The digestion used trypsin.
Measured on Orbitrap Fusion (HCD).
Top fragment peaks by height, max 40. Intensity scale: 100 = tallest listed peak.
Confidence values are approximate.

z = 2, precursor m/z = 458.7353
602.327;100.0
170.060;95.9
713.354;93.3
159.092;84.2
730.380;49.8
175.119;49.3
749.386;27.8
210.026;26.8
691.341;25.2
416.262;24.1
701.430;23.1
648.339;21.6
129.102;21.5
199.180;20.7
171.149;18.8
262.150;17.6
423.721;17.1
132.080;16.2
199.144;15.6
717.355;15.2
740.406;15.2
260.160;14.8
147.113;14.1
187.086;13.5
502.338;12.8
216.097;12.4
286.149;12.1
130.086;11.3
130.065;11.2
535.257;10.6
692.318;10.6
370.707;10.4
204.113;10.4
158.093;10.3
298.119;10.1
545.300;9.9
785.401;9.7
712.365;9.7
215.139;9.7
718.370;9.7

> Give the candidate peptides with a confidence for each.
* WQGELQR	99%

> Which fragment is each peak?
158.093 is y1-NH3, 159.092 is W immonium, 175.119 is y1, 286.149 is y2-NH3, 298.119 is b2-NH3, 416.262 is y3, 545.300 is y4, 602.327 is y5, 713.354 is y6-NH3, 730.380 is y6

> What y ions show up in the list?
y1, y3, y4, y5 and y6.

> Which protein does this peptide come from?
General transcription factor 3C polypeptide 1 (GTF3C1, Q12789), residues 189 to 195.

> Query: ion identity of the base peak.
That peak, m/z 602.327, is y5: the last 5 residues (GELQR), charge 1+.

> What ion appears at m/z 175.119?
The m/z 175.119 peak is y1, meaning the last residue (R), charge 1+.